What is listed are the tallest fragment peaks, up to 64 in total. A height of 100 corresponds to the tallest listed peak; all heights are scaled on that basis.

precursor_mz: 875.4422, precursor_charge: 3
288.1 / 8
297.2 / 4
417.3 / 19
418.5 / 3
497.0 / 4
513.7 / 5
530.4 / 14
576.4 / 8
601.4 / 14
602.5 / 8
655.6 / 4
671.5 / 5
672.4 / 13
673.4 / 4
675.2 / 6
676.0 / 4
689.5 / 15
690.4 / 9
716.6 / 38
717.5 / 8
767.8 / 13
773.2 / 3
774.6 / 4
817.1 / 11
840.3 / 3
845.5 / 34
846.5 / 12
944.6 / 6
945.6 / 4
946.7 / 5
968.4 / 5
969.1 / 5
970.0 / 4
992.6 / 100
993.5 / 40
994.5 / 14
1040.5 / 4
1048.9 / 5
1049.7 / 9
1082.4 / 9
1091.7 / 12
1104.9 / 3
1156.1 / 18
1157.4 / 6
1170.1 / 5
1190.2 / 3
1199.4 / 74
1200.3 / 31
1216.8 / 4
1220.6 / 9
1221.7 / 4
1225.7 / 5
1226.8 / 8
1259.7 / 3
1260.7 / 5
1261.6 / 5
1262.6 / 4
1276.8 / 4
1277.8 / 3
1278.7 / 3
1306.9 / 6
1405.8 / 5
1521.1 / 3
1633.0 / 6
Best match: NLSFNITEDELKEVFEDALEIR
Assignment confidence: very strong, 99%
Alternative assignments: n/a
Modified residues: none | Error: +1.2 ppm | Intensity explained: 73% | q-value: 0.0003 | Measured neutral mass: 2623.305 Da | Residues whose order the peaks leave open: N1-L2, S3-F4, T7-L11
Marked peaks:
| m/z | ion |
|---|---|
| 992.6 | y8 |
| 1199.4 | y20++ |
| 993.5 | y8 isotope |
| 716.6 | y6 |
| 845.5 | y7 |
| 417.3 | y3 |
| 689.5 | b6 |
| 530.4 | y4 |
| 601.4 | y5 |
| 767.8 | b13++ |
| 672.4 | b6-NH3 |
| 846.5 | y7 isotope |
| 1091.7 | y9 |
| 817.1 | b14++ |
| 1220.6 | y10 |
| 1082.4 | y18++ |
| 690.4 | b6 isotope |
| 717.5 | y6 isotope |
| 576.4 | b5 |
| 288.1 | y2 |
| 1633.0 | b14 |
| 675.2 | y11++ |
| 671.5 | b6-H2O |
| 1225.7 | b21++ |
| 297.2 | b3-H2O |
| 1221.7 | y10 isotope |
| 673.4 | b6-NH3 isotope |
| 497.0 | y8++ |
| 1276.8 | b11 |
| 1216.8 | b21-H2O++ |
| 1104.9 | b19++ |
| 1259.7 | b11-NH3 |
| 1190.2 | y20-H2O++ |
| 1277.8 | b11 isotope |

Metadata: Digestion enzyme: trypsin. Acquisition instrument: LTQ Orbitrap Elite. Expect fragment mass errors of up to 0.5 m/z.